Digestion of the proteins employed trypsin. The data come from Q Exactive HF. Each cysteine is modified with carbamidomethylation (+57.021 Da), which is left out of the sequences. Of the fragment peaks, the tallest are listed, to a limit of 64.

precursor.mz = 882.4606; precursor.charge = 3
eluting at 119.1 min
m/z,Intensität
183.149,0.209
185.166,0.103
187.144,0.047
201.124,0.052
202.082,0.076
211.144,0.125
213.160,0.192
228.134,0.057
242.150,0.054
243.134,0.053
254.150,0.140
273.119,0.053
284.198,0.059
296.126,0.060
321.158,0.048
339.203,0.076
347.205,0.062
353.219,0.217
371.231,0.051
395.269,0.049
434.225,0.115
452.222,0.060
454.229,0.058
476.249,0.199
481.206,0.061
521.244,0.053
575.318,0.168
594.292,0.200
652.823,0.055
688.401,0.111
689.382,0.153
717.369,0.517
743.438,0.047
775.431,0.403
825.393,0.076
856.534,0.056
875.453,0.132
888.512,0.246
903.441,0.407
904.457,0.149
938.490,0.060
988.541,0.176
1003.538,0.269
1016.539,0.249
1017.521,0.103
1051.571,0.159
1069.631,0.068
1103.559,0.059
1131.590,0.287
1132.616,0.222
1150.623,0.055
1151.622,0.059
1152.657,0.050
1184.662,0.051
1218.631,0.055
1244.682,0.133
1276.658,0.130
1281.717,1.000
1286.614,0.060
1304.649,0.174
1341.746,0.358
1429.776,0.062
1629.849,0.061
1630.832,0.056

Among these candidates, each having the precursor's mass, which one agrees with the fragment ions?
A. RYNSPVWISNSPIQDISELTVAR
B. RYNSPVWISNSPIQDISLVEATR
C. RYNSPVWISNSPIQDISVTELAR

Answer: B, RYNSPVWISNSPIQDISLVEATR. The counts of b and y ions that match are 16 for A, 19 for B and 16 for C.

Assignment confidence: confident, 99%
Marked peaks: internal PI-CO (183.149), internal IS (201.124), internal NS (202.082), internal PI (211.144), internal IQ (242.150), internal PIQ (339.203), y_3 (347.205), b_7 2+ (452.222), internal PIQD (454.229), y_4 (476.249), b_4 (521.244), y_5 (575.318), b_11 2+ (652.823), y_6 (688.401), b_6 (717.369), y_7 (775.431), a_7 (875.453), y_8 (888.512), b_7 (903.441), a_8 (988.541), y_9 (1003.538), b_8 (1016.539), b_9 (1103.559), y_10 (1131.590), y_11 (1244.682), b_11-H2O (1286.614), b_11 (1304.649), y_12 (1341.746), y_15 (1629.849)
Likely also present: LVASLPDGGVLLLENVR (2+, m/z 883.01): b_2 (213.160), b_3 (284.198), b_4 (371.231), y_6 (743.438), y_10 (1069.631), y_11 (1184.662), y_12 (1281.717)